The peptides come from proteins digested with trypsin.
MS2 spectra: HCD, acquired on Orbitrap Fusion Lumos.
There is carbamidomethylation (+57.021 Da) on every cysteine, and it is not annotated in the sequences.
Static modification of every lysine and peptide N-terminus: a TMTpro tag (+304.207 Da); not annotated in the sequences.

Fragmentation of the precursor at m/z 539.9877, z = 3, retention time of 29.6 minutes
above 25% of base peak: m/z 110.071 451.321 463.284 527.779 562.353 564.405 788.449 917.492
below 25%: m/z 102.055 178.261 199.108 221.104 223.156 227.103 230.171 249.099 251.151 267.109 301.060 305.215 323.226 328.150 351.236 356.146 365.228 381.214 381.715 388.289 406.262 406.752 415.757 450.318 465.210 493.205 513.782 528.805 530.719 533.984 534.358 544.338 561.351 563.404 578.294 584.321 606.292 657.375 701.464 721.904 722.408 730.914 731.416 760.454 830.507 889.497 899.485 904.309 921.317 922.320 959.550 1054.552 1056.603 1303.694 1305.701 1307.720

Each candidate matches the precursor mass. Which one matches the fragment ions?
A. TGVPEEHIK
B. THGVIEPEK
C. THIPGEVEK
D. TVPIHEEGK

The answer is TGVPEEHIK, option A. Counting the matched b and y ions gives 17 for A, 4 for B, 3 for C and 3 for D.

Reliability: 99%
Matched peaks: 102.055 imm(E); 110.071 imm(H); 199.108 int PE-CO; 223.156 int HI-CO; 227.103 int PE; 249.099 int EH-H2O; 251.151 int HI; 267.109 int EH; 305.215 whole tag; 351.236 y3++; 356.146 int PEE; 406.262 b1+; 406.752 y4-H2O++; 415.757 y4++; 451.321 y1+; 463.284 b2+; 493.205 int PEEH; 527.779 b7++; 528.805 y6++; 533.984 precursor-H2O+++; 534.358 a3+; 544.338 b3-H2O+; 562.353 b3+; 564.405 y2+; 584.321 b8++; 606.292 int PEEHI; 701.464 y3+; 760.454 a5+; 788.449 b5+; 830.507 y4+; 889.497 a6+; 899.485 b6-H2O+; 917.492 b6+; 959.550 y5+; 1054.552 b7+; 1056.603 y6+